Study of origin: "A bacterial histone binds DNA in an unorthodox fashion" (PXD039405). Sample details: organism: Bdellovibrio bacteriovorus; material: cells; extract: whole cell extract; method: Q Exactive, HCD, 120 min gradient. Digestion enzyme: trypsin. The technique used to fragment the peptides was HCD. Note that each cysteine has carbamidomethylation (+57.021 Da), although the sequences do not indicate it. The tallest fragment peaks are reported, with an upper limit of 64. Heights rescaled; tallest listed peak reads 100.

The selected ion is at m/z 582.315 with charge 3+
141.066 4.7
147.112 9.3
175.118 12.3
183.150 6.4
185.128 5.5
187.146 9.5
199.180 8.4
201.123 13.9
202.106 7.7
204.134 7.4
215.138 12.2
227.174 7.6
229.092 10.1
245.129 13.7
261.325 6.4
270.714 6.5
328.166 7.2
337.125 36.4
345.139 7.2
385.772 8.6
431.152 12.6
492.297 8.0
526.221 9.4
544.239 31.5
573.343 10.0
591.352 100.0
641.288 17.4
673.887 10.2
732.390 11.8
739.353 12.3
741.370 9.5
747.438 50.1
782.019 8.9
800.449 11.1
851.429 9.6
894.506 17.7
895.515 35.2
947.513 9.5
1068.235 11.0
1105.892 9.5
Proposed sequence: NNSDLPPLFGVPFTVK, probability 0.99
PTMs: none; Molecular formula: C82H125N19O23; Intensity explained: 51%; Cleavages seen: 8 of 15; Organism: Bdellovibrio bacteriovorus; Stretches of unproven order: S3-D4, P7-L8, G10-V11, P12-V15
Assigned peaks: y1 147.11, TV internal 201.12, b2 229.09, PF internal 245.13, b4 431.15, b5-H2O 526.22, b5 544.24, y5-H2O 573.34, y5 591.35, b6 641.29, y7 747.44, b8 851.43, y8 894.51